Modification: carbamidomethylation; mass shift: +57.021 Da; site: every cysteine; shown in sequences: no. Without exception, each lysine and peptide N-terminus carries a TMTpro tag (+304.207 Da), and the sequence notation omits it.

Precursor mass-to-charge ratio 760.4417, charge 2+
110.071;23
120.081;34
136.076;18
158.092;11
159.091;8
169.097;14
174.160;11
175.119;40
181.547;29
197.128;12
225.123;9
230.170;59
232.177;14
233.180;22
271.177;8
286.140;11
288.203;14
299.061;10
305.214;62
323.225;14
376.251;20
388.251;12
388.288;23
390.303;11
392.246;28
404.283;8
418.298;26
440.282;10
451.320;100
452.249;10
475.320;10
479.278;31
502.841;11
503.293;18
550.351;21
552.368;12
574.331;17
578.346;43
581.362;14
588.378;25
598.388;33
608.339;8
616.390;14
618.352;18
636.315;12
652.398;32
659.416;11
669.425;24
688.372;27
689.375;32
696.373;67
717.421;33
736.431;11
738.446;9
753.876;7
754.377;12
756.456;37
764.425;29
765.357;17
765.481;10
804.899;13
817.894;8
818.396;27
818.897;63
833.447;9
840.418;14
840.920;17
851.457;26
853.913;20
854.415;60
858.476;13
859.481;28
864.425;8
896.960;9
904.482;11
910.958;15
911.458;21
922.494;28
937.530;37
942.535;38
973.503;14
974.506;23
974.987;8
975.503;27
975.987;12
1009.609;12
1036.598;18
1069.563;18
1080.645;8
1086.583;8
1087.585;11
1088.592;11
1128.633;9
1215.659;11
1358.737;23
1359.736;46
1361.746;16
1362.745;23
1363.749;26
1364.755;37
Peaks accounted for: 120.081 = F immonium, 159.091 = W immonium, 305.214 = tag ion, 392.246 = b1+, 451.320 = y1+, 479.278 = b2+, 550.351 = a3+, 578.346 = b3+, 581.362 = y2-NH3+, 598.388 = y2+, 652.398 = y3-NH3+, 669.425 = y3+, 736.431 = a4+, 738.446 = y4-H2O+, 756.456 = y4+, 764.425 = b4+, 833.447 = b5-H2O+, 851.457 = b5+, 904.482 = b6-H2O+, 922.494 = b6+, 942.535 = y5+, 1069.563 = b7+, 1128.633 = y7+
Best match: SSVWSAFK
Conf.: 99%
PTMs: only the fixed ones; Mass error: -0.2 ppm; Share of listed intensity explained: 31%; Backbone bonds with an ion: 7 of 7; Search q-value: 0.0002; Source protein: DnaJ heat shock protein family (Hsp40) member C13 (Dnajc13, D4AFX7); Protein positions: 2188-2195; Organism: Mus musculus; Observed mass: 1518.869 Da; Residues the ladder does not order: none

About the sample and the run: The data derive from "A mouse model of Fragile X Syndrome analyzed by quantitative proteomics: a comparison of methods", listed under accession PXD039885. The sample analysed here came from Mus musculus. Sample details: material: cerebellum; tmt mix: wild type and Fmr1 knockout. Enzymatic digestion was performed using trypsin. Mass spectrometer: Orbitrap Eclipse. Fragmentation method: HCD.